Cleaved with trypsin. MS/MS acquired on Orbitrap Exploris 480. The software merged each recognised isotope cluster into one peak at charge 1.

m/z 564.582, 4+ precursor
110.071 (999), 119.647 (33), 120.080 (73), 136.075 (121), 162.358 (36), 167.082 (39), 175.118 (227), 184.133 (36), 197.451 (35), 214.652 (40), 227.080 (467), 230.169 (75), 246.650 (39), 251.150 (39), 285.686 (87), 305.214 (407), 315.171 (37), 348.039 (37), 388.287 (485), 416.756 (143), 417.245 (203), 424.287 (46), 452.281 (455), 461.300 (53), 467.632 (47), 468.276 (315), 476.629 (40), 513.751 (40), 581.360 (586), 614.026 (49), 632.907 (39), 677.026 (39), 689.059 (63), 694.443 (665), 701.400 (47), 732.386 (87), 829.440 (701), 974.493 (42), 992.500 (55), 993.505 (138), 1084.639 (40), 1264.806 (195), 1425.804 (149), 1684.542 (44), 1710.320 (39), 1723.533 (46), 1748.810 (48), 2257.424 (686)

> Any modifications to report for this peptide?
Modified: yes (a TMTpro tag on the N-terminus and a TMTpro tag on K5).

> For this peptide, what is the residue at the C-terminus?
Arginine, i.e. R.

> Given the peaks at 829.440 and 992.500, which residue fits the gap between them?
A difference of 163.060 is observed; it matches tyrosine (Y), residue mass 163.063.

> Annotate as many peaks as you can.
ion	m/z
y1 +R	175.118
y3 +LE	417.245
y6 +SLD	732.386
y7 +P	829.440
y8 +Y	992.500
b1 +[TMTpro]-Y	468.276
b2 +I	581.360
b3 +I	694.443
y8-H2O	974.493
int IH	251.150
imm H	110.071
imm Y	136.075
intact tag	305.214

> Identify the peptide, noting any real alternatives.
1. [TMTpro]-YIIHK[TMTpro]YPSLDLER (99%)

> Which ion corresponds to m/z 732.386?
Identity of m/z 732.386: y6 - the last 6 residues (SLDLER), charge 1+.

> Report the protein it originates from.
Heterochromatin protein 1-binding protein 3 (Hp1bp3, Q6P747), residues 186 to 198.